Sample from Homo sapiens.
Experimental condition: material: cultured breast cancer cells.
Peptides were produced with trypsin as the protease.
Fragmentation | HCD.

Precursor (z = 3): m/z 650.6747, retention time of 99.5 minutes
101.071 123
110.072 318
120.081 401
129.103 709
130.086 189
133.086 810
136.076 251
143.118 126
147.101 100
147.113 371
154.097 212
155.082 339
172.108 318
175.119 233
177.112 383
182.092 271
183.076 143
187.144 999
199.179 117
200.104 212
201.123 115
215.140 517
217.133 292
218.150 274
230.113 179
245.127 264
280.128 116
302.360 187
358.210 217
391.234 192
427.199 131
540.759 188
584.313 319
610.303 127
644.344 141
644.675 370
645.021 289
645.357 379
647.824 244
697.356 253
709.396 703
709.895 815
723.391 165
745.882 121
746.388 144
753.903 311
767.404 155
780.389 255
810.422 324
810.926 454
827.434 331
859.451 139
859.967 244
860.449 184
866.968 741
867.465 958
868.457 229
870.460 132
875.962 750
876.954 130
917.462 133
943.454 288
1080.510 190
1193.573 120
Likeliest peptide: QAPFLVTLHYAFQTDAK (0.99)
Molecular formula: C92H136N22O25
Precursor error: -1.2 ppm
Matched intensity: 51%
Cleavages seen: 10 of 16
Protein's organism: Homo sapiens
Neutral mass: 1949.002 Da
Order taken from the database: Q1-A2, T7-L8, A11-D15
Identified fragments:
147.113 y(1)
218.150 y(2)
780.389 y(7)
943.454 y(8)
1080.510 y(9)
540.759 y(9)++
647.824 y(11)++
697.356 y(12)++
753.903 y(13)++
827.434 y(14)++
875.962 y(15)++
584.313 y(15)+++
200.104 b(2)
129.103 y(1)-H2O
130.086 y(1)-NH3
201.123 y(2)-NH3
182.092 b(2)-H2O
183.076 b(2)-NH3
280.128 b(3)-NH3
427.199 b(4)-NH3
101.071 a(1)
172.108 a(2)
644.675 p-H2O+++
187.144 int. TL-CO
215.140 int. TL
217.133 int. PF-CO
230.113 int. QT
245.127 int. PF
358.210 int. PFL
110.072 imm H
120.081 imm F
136.076 imm Y